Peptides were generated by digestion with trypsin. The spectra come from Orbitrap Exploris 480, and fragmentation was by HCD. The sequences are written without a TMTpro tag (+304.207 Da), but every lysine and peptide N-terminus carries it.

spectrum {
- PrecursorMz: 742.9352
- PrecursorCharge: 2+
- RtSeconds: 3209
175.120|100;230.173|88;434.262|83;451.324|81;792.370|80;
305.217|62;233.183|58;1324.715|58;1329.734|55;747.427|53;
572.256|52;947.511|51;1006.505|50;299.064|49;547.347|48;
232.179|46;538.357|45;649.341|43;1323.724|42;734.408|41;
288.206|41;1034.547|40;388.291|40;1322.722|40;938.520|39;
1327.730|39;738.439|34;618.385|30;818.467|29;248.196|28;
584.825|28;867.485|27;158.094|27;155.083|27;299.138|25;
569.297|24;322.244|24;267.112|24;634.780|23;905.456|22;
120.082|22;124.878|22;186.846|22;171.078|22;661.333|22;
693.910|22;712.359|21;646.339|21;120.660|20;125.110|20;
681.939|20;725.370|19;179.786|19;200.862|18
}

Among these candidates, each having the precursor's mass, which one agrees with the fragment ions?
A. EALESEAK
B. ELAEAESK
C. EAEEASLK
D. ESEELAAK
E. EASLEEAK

Best fit: B
b and y ion matches: 7 for A, 12 for B, 3 for C, 3 for D and 3 for E.

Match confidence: 99%
Ions assigned: 451.32 y1+ | 538.36 y2+ | 738.44 y4+ | 867.49 y5+ | 938.52 y6+ | 434.26 b1+ | 547.35 b2+ | 618.39 b3+ | 747.43 b4+ | 818.47 b5+ | 947.51 b6+ | 1034.55 b7+ | 305.22 intact tag